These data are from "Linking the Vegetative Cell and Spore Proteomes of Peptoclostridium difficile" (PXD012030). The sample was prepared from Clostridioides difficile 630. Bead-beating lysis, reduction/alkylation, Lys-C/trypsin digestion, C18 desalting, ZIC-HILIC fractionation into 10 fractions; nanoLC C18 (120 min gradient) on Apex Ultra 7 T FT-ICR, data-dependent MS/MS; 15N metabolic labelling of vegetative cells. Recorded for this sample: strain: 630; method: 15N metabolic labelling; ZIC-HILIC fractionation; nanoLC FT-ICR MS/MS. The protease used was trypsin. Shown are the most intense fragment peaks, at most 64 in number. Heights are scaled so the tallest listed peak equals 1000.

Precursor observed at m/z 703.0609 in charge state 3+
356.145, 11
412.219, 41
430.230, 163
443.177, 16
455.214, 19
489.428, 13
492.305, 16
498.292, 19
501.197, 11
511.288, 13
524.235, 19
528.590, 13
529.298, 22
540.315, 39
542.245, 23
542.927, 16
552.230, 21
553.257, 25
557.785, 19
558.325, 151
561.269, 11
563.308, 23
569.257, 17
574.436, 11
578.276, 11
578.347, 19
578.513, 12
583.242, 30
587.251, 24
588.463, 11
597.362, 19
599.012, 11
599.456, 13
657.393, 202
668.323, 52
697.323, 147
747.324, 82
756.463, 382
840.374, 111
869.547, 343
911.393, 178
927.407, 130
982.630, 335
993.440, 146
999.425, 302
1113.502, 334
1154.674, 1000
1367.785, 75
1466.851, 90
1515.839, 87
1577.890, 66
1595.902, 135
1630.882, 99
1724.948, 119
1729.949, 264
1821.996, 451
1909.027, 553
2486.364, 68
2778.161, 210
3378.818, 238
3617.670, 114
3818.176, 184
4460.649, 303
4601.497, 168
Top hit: VVSPEEVNVGDIIVVKPGEK (prob. 99%)
Modifications: none; Elemental formula: C94H159N23O31; Error: +1.7 ppm; Explained intensity: 54%; Backbone bonds with an ion: 13 of 19; Protein's organism: Clostridioides difficile; Order not fixed by the main ion series: N8-V9, G10-D11, P17-K20
Fragment ions: [(356.145, "internal-PEE"), (412.219, "y4-H2O"), (430.230, "y4"), (443.177, "internal-SPEE"), (455.214, "internal-PEEV"), (540.315, "y5-H2O"), (558.325, "y5"), (569.257, "internal-PEEVN"), (657.393, "y6"), (668.323, "internal-PEEVNV"), (756.463, "y7"), (869.547, "y8"), (982.630, "y9"), (1154.674, "y11"), (1367.785, "y13"), (1466.851, "y14"), (1577.890, "y15-H2O"), (1595.902, "y15"), (1724.948, "y16"), (1821.996, "y17"), (1909.027, "y18")]